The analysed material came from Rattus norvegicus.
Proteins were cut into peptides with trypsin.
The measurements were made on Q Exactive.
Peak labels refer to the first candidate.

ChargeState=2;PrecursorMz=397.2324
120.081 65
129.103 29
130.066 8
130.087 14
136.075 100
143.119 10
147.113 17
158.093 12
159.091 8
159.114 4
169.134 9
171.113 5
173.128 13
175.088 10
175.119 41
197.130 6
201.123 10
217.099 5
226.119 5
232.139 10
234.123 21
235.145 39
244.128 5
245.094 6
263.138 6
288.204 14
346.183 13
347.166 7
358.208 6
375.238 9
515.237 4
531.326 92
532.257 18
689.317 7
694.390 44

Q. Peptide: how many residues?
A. 7 residues in total.

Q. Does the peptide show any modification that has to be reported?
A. Negative.

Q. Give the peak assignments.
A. 175.119 is y1; 288.204 is y2; 375.238 is y3; 531.326 is y5; 694.390 is y6; 263.138 is b2; 158.093 is y1-NH3; 358.208 is y3-NH3; 235.145 is a2; 173.128 is internal-SL-CO; 201.123 is internal-SL; 226.119 is internal-GVS-H2O; 244.128 is internal-GVS; 136.075 is Y immonium

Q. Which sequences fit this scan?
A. VYGVSLR
How sure: 99%